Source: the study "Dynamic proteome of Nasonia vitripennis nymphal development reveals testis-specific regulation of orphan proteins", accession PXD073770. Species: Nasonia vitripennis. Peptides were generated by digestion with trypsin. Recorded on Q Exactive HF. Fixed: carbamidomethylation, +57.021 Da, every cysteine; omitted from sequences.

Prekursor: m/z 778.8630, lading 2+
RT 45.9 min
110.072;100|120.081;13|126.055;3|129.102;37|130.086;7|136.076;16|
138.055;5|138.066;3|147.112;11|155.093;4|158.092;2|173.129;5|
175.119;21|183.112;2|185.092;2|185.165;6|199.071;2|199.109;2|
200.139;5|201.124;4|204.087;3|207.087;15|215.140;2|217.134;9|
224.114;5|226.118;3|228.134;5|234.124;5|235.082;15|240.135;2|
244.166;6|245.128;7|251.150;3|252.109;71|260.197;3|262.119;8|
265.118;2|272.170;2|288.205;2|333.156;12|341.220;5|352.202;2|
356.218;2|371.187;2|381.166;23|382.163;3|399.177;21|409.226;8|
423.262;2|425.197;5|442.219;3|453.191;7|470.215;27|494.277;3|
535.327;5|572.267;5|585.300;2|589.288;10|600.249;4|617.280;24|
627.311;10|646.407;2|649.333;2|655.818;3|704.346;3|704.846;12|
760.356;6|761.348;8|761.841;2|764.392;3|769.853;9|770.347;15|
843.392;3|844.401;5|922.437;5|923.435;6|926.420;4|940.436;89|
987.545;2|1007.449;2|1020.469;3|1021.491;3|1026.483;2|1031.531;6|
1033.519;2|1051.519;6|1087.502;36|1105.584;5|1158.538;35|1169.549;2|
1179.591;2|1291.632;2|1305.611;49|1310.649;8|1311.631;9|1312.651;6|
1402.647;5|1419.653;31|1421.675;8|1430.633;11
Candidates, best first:
* HNFAFPSEYTTSR, probability 99%
Mods: none
Elemental formula: C70H97N19O22
Error: +3.8 ppm
Explained intensity: 68%
Backbone bonds with an ion: 8 of 12
Protein: Signal peptidase complex subunit 3 (A0A7M7QCD7)
Species: Nasonia vitripennis
Neutral mass: 1555.711 Da
Residues the ladder does not order: S7-E8, Y9-S12
Assignments:
  175.119 y1
  627.311 y5
  843.392 y7
  940.436 y8
  1087.502 y9
  1158.538 y10
  1305.611 y11
  1419.653 y12
  252.109 b2
  399.177 b3
  470.215 b4
  617.280 b5
  158.092 y1-NH3
  922.437 y8-H2O
  235.082 b2-NH3
  381.166 b3-H2O
  453.191 b4-NH3
  600.249 b5-NH3
  224.114 a2
  371.187 a3
  442.219 a4
  589.288 a5
  769.853 prec-H2O^2
  770.347 prec-NH3^2
  185.092 int(PS)
  217.134 int(FP-CO)
  234.124 int(NF-CO)
  245.128 int(FP)
  262.119 int(NF)
  265.118 int(YT)
  333.156 int(NFA)
  110.072 immonium H
  120.081 immonium F
  136.076 immonium Y
  923.435 y8-H2O 13C